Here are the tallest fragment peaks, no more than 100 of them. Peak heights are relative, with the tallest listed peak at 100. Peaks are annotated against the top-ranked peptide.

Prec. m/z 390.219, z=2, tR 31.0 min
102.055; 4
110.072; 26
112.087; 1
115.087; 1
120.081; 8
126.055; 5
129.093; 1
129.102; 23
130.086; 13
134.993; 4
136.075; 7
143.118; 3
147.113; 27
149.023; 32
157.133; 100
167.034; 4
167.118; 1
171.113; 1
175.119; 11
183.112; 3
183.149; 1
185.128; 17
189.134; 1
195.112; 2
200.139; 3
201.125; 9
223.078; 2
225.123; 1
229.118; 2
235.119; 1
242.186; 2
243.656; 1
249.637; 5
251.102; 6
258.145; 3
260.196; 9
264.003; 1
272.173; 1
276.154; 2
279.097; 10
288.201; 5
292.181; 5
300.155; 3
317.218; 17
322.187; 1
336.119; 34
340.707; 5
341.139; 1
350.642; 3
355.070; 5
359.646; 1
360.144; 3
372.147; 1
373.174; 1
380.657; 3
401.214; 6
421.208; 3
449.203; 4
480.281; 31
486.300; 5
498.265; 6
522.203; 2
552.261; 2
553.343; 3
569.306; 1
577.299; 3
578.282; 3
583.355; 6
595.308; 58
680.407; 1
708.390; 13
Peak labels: 147.113 y1+, 260.196 y2+, 317.218 y3+, 480.281 y4+, 595.308 y5+, 708.390 y6+, 185.128 b2+, 300.155 b3+, 129.102 y1-H2O+, 130.086 y1-NH3+, 242.186 y2-H2O+, 577.299 y5-H2O+, 578.282 y5-NH3+, 167.118 b2-H2O+, 157.133 a2+, 143.118 int(GL-CO), 171.113 int(GL), 201.125 int(LD-CO), 229.118 int(LD), 251.102 int(DY-CO), 279.097 int(DY), 336.119 int(DYG), 449.203 int(LDYG), 136.075 imm(Y)
Best hit: ALDYGLK
Confidence: 0.90
Matched intensity: 67%
Bonds covered: 6 of 6
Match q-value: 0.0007

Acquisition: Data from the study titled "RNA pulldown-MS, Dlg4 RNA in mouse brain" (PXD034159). This one is from Mus musculus. The sample: material: brain lysate; extract: RNA pulldown eluate (biotin elution). Peptides were generated by digestion with trypsin. MS/MS acquired on Q Exactive HF.